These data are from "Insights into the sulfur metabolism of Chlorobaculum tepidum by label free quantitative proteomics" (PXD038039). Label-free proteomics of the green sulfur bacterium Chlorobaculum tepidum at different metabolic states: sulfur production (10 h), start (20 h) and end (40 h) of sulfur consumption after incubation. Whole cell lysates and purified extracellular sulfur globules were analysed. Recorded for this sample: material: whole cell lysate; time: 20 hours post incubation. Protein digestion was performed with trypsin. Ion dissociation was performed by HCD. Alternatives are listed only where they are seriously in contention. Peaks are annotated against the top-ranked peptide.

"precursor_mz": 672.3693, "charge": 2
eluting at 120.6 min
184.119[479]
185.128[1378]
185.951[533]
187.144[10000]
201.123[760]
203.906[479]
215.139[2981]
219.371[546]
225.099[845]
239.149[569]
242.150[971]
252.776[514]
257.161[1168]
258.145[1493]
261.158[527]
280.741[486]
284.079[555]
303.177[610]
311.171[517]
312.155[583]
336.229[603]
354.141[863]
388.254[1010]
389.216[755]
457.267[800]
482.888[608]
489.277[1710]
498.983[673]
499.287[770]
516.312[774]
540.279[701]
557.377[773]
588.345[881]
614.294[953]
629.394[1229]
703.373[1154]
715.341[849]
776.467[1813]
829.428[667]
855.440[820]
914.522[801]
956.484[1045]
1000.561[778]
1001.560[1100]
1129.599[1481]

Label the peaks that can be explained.
388.254	y3+ +LQK
516.312	y4+ +Q
629.394	y5+ +L
776.467	y6+ +F
457.267	y7++ +H
1000.561	y8+ +S
1129.599	y9+ +E
215.139	b2+ +TI
715.341	b6+
956.484	b8+ +LQ
257.161	y2-H2O+
258.145	y2-NH3+
499.287	y4-NH3+
187.144	a2+
225.099	SH internal
242.150	LQ internal
261.158	FL internal
354.141	ESH internal
389.216	FLQ internal

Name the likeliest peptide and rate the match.
TIESHFLQLQK
Probability: 0.99

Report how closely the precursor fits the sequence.
The theoretical value, m/z 672.3695, yields a relative error of -0.3 ppm.

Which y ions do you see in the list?
y3, y4, y5, y6, y7, y8 and y9.

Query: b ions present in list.
b2, b6 and b8.

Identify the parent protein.
Fructose-1,6-bisphosphatase class 1 (fbp, Q8KFG8), residues 6 to 16.